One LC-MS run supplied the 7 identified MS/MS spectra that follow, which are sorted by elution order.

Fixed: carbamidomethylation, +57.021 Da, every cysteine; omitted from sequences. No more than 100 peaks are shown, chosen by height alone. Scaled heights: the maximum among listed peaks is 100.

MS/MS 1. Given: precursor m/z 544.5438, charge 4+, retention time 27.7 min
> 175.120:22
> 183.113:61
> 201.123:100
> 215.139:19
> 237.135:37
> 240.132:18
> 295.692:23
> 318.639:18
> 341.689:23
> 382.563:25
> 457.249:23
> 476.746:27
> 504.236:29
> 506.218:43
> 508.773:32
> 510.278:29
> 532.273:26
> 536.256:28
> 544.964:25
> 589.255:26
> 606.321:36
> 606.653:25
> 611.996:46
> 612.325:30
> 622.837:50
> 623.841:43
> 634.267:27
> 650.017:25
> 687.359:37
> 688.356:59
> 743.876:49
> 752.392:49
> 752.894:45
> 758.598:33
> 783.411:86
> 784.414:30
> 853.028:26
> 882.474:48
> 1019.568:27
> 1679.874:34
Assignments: 175.120 y(1) +R; 341.689 y(5)++; 783.411 y(6) +T; 882.474 y(7) +V; 510.278 y(8)++ +H; 688.356 y(11)++ +EQV; 752.392 y(12)++ +Q; 611.996 y(15)+++ +TTK; 743.876 y(12)-NH3++; 201.123 a(2); 215.139 int IT; 237.135 int VH; 612.325 y(15)+++ M+1; 752.894 y(12)++ M+1; 784.414 y(6) M+1
Best match: EVITTKQEQVHVTHEQIR
Confidence: fairly confident
Mods: none
Formula: C93H155N29O31
Theoretical neutral mass: 2174.1444 Da
Measured neutral mass: 2174.146 Da

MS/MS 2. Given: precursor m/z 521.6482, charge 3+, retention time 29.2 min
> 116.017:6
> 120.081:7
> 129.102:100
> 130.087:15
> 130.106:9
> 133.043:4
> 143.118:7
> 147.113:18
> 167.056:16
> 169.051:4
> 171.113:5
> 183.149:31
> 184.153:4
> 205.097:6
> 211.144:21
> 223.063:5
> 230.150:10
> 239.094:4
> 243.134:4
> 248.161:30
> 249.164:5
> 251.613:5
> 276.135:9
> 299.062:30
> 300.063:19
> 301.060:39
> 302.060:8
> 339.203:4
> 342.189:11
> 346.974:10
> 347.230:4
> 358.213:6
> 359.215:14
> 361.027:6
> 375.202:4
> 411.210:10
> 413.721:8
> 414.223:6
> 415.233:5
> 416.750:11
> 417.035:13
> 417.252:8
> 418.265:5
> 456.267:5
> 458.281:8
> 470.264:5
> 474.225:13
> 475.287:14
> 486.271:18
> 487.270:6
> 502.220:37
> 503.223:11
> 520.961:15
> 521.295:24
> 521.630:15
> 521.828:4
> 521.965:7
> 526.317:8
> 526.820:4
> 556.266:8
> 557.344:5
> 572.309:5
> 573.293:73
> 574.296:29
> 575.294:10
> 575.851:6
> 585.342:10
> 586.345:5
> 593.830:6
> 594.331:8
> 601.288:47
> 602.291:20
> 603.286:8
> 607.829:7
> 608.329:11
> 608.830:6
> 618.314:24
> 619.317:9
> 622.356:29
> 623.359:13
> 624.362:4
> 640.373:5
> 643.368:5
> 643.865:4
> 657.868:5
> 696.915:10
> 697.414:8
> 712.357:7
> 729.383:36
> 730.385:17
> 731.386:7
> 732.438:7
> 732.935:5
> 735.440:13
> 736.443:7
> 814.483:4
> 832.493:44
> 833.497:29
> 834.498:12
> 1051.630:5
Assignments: 147.113 y(1) +K; 248.161 y(2) +T; 347.230 y(3) +V; 1051.630 y(9); 526.317 y(9)++; 575.851 y(10)++ +V; 640.373 y(11)++ +E; 696.915 y(12)++ +I; 732.438 y(13)++ +A; 171.113 b(2) +VA; 129.102 y(1)-H2O; 130.087 y(1)-NH3; 230.150 y(2)-H2O; 143.118 a(2); 130.106 y(1)-H2O M+1; 249.164 y(2) M+1; 526.820 y(9)++ M+1; 697.414 y(12)++ M+1; 732.935 y(13)++ M+1
Best match: VAIEVPKREPPVTK
Confidence: fairly confident
Mods: none
Formula: C71H123N19O20
Theoretical neutral mass: 1561.9192 Da
Protein: Titin (A0A480SN35)
Measured neutral mass: 1561.923 Da
Probably co-isolated: RGQCVKPLFGAVTK (3+, m/z 520.96): 342.189 b(3); 418.265 y(4); 475.287 y(5); 502.220 b(4); 601.288 b(5); 622.356 y(6); 729.383 b(6); 735.440 y(7); 832.493 y(8)

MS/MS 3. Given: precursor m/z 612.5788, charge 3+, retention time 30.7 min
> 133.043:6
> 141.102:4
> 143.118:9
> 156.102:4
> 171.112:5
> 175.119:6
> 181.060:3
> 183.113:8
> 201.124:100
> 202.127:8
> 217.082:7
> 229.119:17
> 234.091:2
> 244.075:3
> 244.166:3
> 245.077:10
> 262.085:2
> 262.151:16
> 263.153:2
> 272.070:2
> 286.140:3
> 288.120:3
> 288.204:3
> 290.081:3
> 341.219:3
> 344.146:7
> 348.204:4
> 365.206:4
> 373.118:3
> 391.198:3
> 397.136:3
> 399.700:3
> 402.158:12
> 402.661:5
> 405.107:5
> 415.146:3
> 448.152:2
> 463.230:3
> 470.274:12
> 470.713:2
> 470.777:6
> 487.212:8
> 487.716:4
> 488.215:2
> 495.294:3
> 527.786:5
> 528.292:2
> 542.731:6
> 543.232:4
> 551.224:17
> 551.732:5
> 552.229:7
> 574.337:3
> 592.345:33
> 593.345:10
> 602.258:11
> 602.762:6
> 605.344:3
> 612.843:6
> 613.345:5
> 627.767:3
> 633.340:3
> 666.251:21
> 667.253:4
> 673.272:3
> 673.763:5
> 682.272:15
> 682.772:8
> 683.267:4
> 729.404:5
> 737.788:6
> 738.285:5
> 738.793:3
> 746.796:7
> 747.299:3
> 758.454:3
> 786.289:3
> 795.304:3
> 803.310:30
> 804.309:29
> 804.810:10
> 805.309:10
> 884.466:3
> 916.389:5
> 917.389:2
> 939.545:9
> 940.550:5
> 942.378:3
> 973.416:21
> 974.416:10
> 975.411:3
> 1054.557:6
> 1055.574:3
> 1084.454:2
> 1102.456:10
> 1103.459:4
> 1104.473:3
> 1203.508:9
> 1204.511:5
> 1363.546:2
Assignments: 175.119 y(1) +R; 262.151 y(2) +S; 391.198 y(3) +E; 551.224 y(4) +C; 666.251 y(5) +D; 803.310 y(6) +H; 402.158 y(6)++; 916.389 y(7) +L; 973.416 y(8) +G; 487.212 y(8)++; 1102.456 y(9) +E; 1203.508 y(10) +T; 602.258 y(10)++; 1363.546 y(11) +C; 682.272 y(11)++; 746.796 y(12)++ +E; 229.119 b(2) +DL; 344.146 b(3) +D; 786.289 y(6)-NH3; 1084.454 y(9)-H2O; 542.731 y(9)-H2O++; 673.272 y(11)-H2O++; 673.763 y(11)-NH3++; 737.788 y(12)-H2O++; 795.304 y(13)-H2O++; 201.124 a(2); 217.082 int ES; 234.091 int CT-CO; 244.075 int CT-H2O; 245.077 int DE; 262.085 int CT; 272.070 int EC-H2O; 288.120 int TEG; 290.081 int EC; 405.107 int DEC; 448.152 int CTEG; 133.043 Imm-C(cam); 202.127 a(2) M+1; 263.153 y(2) M+1; 402.661 y(6)++ M+1; 487.716 y(8)++ M+1; 488.215 y(8)++ M+2; 543.232 y(9)-H2O++ M+1; 552.229 y(4) M+1; 602.762 y(10)++ M+1; 667.253 y(5) M+1; 682.772 y(11)++ M+1; 738.285 y(12)-H2O++ M+1; 738.793 y(12)-H2O++ M+2; 747.299 y(12)++ M+1; 804.309 y(6) M+1; 805.309 y(6) M+2; 917.389 y(7) M+1; 974.416 y(8) M+1; 975.411 y(8) M+2; 1103.459 y(9) M+1; 1204.511 y(10) M+1
Best match: DLDECTEGLHDCESR
Confidence: confident
Mods: only the fixed ones
Formula: C70H110N22O32S2
Theoretical neutral mass: 1834.7098 Da
Measured neutral mass: 1834.715 Da
Probably co-isolated: AVDPLHPPGPPK (2+, m/z 612.84): 171.112 b(2); 244.166 y(2); 286.140 b(3); 341.219 y(3); 495.294 y(5); 592.345 y(6); 633.340 b(6); 729.404 y(7); 884.466 b(9); 939.545 y(9)

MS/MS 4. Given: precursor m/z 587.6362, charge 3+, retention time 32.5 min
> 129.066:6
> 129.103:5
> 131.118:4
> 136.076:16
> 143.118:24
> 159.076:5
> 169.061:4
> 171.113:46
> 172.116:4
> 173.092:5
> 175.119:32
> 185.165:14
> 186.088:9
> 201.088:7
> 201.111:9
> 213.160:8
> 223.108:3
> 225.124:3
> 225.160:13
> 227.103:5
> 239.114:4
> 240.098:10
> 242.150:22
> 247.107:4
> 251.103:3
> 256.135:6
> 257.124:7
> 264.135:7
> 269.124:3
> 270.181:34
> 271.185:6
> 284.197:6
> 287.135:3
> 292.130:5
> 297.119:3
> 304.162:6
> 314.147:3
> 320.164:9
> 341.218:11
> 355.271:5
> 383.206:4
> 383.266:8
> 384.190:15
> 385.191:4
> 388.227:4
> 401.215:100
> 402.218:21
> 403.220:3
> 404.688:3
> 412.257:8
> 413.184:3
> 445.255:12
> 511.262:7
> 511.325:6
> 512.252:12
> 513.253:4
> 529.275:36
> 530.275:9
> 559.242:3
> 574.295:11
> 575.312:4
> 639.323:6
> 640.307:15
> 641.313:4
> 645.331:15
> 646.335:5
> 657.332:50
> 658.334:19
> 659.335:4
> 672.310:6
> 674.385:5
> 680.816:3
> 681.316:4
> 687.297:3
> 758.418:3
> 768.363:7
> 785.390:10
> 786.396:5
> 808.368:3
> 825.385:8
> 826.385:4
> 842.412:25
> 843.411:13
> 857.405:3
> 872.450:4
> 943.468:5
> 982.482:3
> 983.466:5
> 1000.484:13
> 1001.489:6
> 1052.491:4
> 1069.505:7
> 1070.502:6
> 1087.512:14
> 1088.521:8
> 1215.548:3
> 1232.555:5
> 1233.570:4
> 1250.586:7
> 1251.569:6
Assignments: 175.119 y(1) +R; 304.162 y(2) +E; 401.215 y(3) +P; 201.111 y(3)++; 529.275 y(4) +Q; 657.332 y(5) +Q; 785.390 y(6) +Q; 842.412 y(7) +G; 943.468 y(8) +T; 1000.484 y(9) +G; 1087.512 y(10) +S; 1250.586 y(11) +Y; 171.113 b(2) +VA; 270.181 b(3) +V; 383.266 b(4) +L; 511.325 b(5) +Q; 674.385 b(6) +Y; 287.135 y(2)-NH3; 383.206 y(3)-H2O; 384.190 y(3)-NH3; 511.262 y(4)-H2O; 512.252 y(4)-NH3; 256.135 y(4)-H2O++; 639.323 y(5)-H2O; 640.307 y(5)-NH3; 320.164 y(5)-H2O++; 768.363 y(6)-NH3; 825.385 y(7)-NH3; 1069.505 y(10)-H2O; 1232.555 y(11)-H2O; 680.816 y(12)-H2O++; 143.118 a(2); 355.271 a(4); 159.076 int GT; 185.165 int VL-CO; 186.088 int GQ; 213.160 int VL; 223.108 int YS-CO; 227.103 int PE; 242.150 int LQ; 251.103 int YS; 257.124 int QQ; 264.135 int QY-CO; 284.197 int AVL; 292.130 int QY; 314.147 int GQQ; 341.218 int VLQ; 412.257 int AVLQ; 136.076 Imm-Y; 172.116 b(2) M+1; 271.185 b(3) M+1; 385.191 y(3)-NH3 M+1; 402.218 y(3) M+1; 403.220 y(3) M+2; 513.253 y(4)-NH3 M+1; 530.275 y(4) M+1; 641.313 y(5)-NH3 M+1; 658.334 y(5) M+1; 659.335 y(5) M+2; 681.316 y(12)-H2O++ M+1; 786.396 y(6) M+1; 826.385 y(7)-NH3 M+1; 843.411 y(7) M+1; 1001.489 y(9) M+1; 1070.502 y(10)-H2O M+1; 1088.521 y(10) M+1
Best match: VAVLQYSGTGQQQPER
Confidence: confident
Mods: none
Formula: C75H121N23O26
Theoretical neutral mass: 1759.8853 Da
Measured neutral mass: 1759.887 Da
Probably co-isolated: AEVQDKGEFLAEGGGVR (3+, m/z 587.97): 201.088 b(2); 445.255 y(5); 574.295 y(6); 645.331 y(7); 758.418 y(8); 857.405 b(8)

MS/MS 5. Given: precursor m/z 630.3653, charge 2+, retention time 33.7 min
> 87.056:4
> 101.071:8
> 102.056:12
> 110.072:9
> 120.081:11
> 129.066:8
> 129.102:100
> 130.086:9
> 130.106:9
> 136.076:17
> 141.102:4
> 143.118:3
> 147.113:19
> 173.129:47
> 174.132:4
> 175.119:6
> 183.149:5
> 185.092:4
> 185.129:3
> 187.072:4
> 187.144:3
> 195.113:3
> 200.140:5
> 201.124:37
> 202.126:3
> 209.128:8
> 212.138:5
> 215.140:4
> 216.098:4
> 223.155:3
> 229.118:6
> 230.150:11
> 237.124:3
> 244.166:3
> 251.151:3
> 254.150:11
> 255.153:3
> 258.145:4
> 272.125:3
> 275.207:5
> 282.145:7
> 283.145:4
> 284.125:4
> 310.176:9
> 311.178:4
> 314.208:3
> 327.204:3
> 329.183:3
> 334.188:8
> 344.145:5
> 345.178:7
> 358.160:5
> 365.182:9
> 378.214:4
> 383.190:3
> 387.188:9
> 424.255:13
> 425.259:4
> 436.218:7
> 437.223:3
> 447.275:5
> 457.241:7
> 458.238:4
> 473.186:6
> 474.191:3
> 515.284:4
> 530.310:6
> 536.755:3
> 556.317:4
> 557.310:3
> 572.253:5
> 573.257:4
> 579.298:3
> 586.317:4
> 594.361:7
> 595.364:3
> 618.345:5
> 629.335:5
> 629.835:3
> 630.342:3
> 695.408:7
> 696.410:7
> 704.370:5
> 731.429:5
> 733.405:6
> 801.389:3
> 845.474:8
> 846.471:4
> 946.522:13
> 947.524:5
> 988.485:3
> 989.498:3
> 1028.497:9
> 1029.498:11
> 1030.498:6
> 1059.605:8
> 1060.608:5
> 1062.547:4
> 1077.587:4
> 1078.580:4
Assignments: 147.113 y(1) +K; 275.207 y(2) +K; 618.345 y(5) +DEV; 731.429 y(6) +L; 845.474 y(7) +N; 946.522 y(8) +T; 1059.605 y(9) +L; 530.310 y(9)++; 201.124 b(2) +SL; 314.208 b(3) +L; 557.310 b(10)++; 129.102 y(1)-H2O; 130.086 y(1)-NH3; 173.129 a(2); 329.183 int LTN; 344.145 int DEV; 358.160 int LDE; 87.056 Imm-N; 102.056 Imm-E; 130.106 y(1)-H2O M+1; 174.132 a(2) M+1; 202.126 b(2) M+1; 846.471 y(7) M+1; 947.524 y(8) M+1; 1060.608 y(9) M+1
Best match: SLLTNLDEVKK
Confidence: confident
Mods: none
Formula: C55H98N14O19
Theoretical neutral mass: 1258.7133 Da
Measured neutral mass: 1258.716 Da

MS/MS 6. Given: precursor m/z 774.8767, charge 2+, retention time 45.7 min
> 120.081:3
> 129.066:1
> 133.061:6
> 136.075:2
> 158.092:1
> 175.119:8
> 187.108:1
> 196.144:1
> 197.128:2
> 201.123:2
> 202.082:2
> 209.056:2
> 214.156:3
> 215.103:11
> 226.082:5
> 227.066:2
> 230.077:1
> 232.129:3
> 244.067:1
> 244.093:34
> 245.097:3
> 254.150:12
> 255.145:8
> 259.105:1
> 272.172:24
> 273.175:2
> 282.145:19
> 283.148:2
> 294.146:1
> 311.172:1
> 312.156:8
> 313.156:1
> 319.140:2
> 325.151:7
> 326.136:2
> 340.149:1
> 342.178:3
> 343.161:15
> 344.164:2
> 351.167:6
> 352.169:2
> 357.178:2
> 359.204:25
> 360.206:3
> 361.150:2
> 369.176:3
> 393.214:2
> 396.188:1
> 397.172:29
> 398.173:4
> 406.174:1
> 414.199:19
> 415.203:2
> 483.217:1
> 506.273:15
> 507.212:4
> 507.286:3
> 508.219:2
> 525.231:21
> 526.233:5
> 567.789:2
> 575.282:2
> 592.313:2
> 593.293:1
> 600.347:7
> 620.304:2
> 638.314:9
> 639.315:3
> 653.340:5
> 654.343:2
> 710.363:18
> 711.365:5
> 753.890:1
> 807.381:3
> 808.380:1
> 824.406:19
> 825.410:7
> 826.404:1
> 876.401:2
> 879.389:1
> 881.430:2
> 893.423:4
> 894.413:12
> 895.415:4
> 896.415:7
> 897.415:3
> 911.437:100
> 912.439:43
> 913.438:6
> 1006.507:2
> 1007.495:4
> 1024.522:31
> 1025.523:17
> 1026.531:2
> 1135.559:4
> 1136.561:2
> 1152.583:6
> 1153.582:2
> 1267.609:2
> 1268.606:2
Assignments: 175.119 y(1) +R; 272.172 y(2) +P; 359.204 y(3) +S; 506.273 y(4) +F; 653.340 y(5) +F; 710.363 y(6) +G; 824.406 y(7) +N; 911.437 y(8) +S; 1024.522 y(9) +I; 1152.583 y(10) +Q; 1267.609 y(11) +D; 282.145 b(3) +[Gln->pyro-Glu]-QAV; 397.172 b(4) +D; 525.231 b(5) +Q; 638.314 b(6) +I; 896.415 b(9) +SNG; 158.092 y(1)-NH3; 255.145 y(2)-NH3; 342.178 y(3)-NH3; 807.381 y(7)-NH3; 893.423 y(8)-H2O; 894.413 y(8)-NH3; 1006.507 y(9)-H2O; 1007.495 y(9)-NH3; 1135.559 y(10)-NH3; 567.789 y(10)-H2O++; 620.304 b(6)-H2O; 879.389 b(9)-NH3; 254.150 a(3); 369.176 a(4); 187.108 int VD-CO; 201.123 int IS; 202.082 int SN; 215.103 int VD; 244.093 int DQ; 259.105 int SNG; 319.140 int NGF; 343.161 int VDQ; 352.169 int GFF; 357.178 int DQI; 406.174 int SNGF; 414.199 int AVDQ; 120.081 Imm-F; 245.097 int DQ M+1; 273.175 y(2) M+1; 283.148 b(3) M+1; 344.164 int VDQ M+1; 360.206 y(3) M+1; 398.173 b(4) M+1; 415.203 int AVDQ M+1; 526.233 b(5) M+1; 639.315 b(6) M+1; 654.343 y(5) M+1; 711.365 y(6) M+1; 808.380 y(7)-NH3 M+1; 825.410 y(7) M+1; 895.415 y(8)-NH3 M+1; 897.415 b(9) M+1; 912.439 y(8) M+1; 913.438 y(8) M+2; 1025.523 y(9) M+1; 1026.531 y(9) M+2; 1136.561 y(10)-NH3 M+1; 1153.582 y(10) M+1; 1268.606 y(11) M+1
Best match: [Gln->pyro-Glu]-QAVDQISNGFFSPR
Confidence: confident
Mods: cyclisation to pyroglutamate on the N-terminus
Formula: C69H101N19O22
Theoretical neutral mass: 1547.7369 Da
Measured neutral mass: 1547.739 Da

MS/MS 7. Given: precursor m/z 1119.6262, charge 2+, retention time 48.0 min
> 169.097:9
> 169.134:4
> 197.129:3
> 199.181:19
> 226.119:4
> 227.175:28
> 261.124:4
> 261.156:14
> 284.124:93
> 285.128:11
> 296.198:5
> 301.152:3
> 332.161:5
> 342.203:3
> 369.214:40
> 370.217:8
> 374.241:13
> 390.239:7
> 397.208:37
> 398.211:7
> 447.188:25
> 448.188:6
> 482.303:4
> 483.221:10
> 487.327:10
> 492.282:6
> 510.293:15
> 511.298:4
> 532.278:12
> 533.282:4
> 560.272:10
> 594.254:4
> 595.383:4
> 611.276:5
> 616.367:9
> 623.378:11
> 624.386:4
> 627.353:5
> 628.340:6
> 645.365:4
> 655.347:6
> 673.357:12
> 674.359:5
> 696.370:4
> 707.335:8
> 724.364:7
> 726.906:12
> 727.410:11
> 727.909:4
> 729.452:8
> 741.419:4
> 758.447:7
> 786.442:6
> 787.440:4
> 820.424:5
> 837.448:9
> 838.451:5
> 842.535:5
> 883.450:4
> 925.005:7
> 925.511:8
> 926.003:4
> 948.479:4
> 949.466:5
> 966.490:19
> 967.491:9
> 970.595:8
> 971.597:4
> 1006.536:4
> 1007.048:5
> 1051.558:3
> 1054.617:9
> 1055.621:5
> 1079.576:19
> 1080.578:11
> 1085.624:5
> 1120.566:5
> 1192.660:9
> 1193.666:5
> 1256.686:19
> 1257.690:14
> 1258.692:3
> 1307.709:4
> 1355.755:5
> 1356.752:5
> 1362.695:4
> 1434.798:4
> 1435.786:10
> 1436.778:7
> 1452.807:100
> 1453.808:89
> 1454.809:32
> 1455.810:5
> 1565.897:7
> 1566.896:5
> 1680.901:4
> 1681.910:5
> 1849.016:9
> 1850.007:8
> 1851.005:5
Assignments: 261.156 y(2) +NK; 374.241 y(3) +L; 487.327 y(4) +I; 616.367 y(5) +E; 729.452 y(6) +L; 842.535 y(7) +L; 970.595 y(8) +Q; 1085.624 y(9) +D; 1256.686 y(11) +GN; 1355.755 y(12) +V; 1452.807 y(13) +P; 726.906 y(13)++; 1565.897 y(14) +I; 1849.016 y(17) +PAD; 925.005 y(17)++; 1006.536 y(18)++ +Y; 227.175 b(2) +LL; 390.239 b(3) +Y; 673.357 b(6) +PAD; 786.442 b(7) +I; 1434.798 y(13)-H2O; 1435.786 y(13)-NH3; 655.347 b(6)-H2O; 199.181 a(2); 645.365 a(6); 758.447 a(7); 284.124 int PAD; 332.161 int YPA; 397.208 int PADI; 447.188 int YPAD; 483.221 int PVGND; 611.276 int PVGNDQ; 285.128 int PAD M+1; 398.211 int PADI M+1; 448.188 int YPAD M+1; 674.359 b(6) M+1; 727.410 y(13)++ M+1; 727.909 y(13)++ M+2; 787.440 b(7) M+1; 925.511 y(17)++ M+1; 971.597 y(8) M+1; 1257.690 y(11) M+1; 1258.692 y(11) M+2; 1356.752 y(12) M+1; 1436.778 y(13)-NH3 M+1; 1453.808 y(13) M+1; 1454.809 y(13) M+2; 1455.810 y(13) M+3; 1566.896 y(14) M+1; 1850.007 y(17) M+1; 1851.005 y(17) M+2
Best match: LLYPADIPVGNDQLLEILNK
Confidence: confident
Mods: none
Formula: C103H168N24O31
Theoretical neutral mass: 2237.2307 Da
Measured neutral mass: 2237.238 Da

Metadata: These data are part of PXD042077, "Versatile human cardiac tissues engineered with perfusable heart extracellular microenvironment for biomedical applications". The biological source of the sample is Sus scrofa domesticus. Decellularized porcine heart extracellular matrix (HEM) hydrogel, used as a scaffold for engineered human cardiac tissues, was profiled by bottom-up proteomics. The design tests reproducibility across production batches from one donor (A#1–A#3) and across different donor hearts (A, B, C). Recorded for this sample: material: decellularized heart extracellular matrix hydrogel. The enzyme used for digestion was trypsin. MS instrument: Q Exactive HF | fragmentation: HCD.